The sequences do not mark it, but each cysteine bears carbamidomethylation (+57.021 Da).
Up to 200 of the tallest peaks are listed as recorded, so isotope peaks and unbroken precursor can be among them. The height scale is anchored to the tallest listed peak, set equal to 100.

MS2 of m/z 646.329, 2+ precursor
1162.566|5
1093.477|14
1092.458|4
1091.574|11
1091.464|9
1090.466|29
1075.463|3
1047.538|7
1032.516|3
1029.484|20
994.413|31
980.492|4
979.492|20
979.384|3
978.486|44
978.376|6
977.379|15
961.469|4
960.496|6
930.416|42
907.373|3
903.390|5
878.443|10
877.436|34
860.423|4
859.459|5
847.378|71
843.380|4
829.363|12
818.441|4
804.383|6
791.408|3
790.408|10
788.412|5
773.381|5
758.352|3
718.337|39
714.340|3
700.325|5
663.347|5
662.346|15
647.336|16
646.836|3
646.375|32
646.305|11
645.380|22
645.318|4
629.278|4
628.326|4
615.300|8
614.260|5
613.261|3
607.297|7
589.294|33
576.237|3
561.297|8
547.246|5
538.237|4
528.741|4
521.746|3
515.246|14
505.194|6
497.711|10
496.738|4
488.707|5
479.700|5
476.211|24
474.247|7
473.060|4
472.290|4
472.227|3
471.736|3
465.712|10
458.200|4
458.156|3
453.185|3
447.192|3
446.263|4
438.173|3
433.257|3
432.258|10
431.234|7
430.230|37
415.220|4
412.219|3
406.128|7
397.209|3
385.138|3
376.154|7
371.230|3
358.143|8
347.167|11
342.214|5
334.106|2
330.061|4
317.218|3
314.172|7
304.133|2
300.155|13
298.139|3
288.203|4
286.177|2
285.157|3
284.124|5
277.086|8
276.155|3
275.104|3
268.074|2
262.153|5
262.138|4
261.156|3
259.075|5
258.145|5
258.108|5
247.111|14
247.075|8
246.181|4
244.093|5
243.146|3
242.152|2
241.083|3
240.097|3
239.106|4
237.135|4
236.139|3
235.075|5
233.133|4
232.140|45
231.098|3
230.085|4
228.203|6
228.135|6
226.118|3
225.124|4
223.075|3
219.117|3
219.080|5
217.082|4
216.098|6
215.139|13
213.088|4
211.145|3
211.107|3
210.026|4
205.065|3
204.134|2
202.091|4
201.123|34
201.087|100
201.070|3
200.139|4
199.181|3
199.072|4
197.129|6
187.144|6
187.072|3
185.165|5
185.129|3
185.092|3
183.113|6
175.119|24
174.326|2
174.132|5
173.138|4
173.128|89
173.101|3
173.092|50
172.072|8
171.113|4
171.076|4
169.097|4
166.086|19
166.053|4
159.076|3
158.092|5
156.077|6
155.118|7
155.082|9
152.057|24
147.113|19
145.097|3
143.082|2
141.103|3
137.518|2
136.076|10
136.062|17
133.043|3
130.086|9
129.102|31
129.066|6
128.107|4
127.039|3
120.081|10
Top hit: AEITSQTEGLSR (prob. 99%)
Mods: none
Formula: C52H90N16O22
Monoisotopic mass: 1290.6416 Da
Share of listed intensity explained: 26%
Protein match: Tyrosine-protein kinase Fes/Fps (FES, P07332)
Observed mass: 1290.643 Da
Stretches of unproven order: A1-E2, G9-L10
Fragment matches: 201.087 b2; 173.092 a2; 978.486 y9; 430.230 internal ITSQ; 877.436 y8; 175.119 y1; 979.492 y9 13C; 662.346 y6; 300.155 internal EGL; 1091.574 y10; 790.408 y7; 432.258 y4; 878.443 y8 13C; 561.297 y5; 314.172 b3; 431.234 internal ITSQ 13C; 258.145 internal GLS; 158.092 y1-NH3; 663.347 y6 13C; 262.153 y2; 773.381 y7-NH3; 415.220 b4; 980.492 y9 13C2; 202.091 b2 13C; 860.423 y8-NH3; 843.380 b8-NH3; 961.469 y9-NH3; 433.257 y4 13C; 714.340 b7-NH3; 791.408 y7 13C; 397.209 b4-H2O; 286.177 a3

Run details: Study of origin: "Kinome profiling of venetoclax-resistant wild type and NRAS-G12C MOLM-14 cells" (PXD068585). The sample under study is from Homo sapiens. Protein cleavage by trypsin. Acquired on Q Exactive HF with HCD.